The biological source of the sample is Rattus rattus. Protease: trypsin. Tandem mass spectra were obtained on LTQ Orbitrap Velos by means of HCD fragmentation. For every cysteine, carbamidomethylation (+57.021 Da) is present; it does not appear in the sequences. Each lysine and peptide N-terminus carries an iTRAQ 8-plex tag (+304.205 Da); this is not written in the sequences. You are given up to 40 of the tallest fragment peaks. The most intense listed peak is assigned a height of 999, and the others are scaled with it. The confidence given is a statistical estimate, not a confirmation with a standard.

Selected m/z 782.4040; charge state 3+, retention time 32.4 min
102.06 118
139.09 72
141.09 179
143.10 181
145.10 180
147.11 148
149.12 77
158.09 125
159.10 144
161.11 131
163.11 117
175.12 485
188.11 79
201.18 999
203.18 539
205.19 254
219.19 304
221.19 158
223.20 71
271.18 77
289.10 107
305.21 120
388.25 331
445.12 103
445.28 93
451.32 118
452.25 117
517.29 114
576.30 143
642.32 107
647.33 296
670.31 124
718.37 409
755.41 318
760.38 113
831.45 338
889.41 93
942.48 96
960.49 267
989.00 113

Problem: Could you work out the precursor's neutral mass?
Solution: 2344.190 Da, obtained as 3 × (m/z − 1.00728).

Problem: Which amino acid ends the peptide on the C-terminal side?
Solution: Arginine (R).

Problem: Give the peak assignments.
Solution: 175.12 y1, 576.30 y4, 647.33 y5, 718.37 y6, 831.45 y7, 960.49 y8, 452.25 b1, 158.09 y1-NH3, 271.18 y2-NH3, 942.48 y8-H2O, 517.29 b2-CH4SO, 760.38 b4-CH4SO, 889.41 b5-CH4SO, 102.06 Imm-E, 305.21 whole tag

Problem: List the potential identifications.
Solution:
1. M[Oxidation]EENEKELAACQLR, probability 99%

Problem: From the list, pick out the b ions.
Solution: b1.

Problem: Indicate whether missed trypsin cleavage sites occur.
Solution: The missed-cleavage count is 1, with no cut after K6.

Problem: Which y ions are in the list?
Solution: y1, y4, y5, y6, y7 and y8.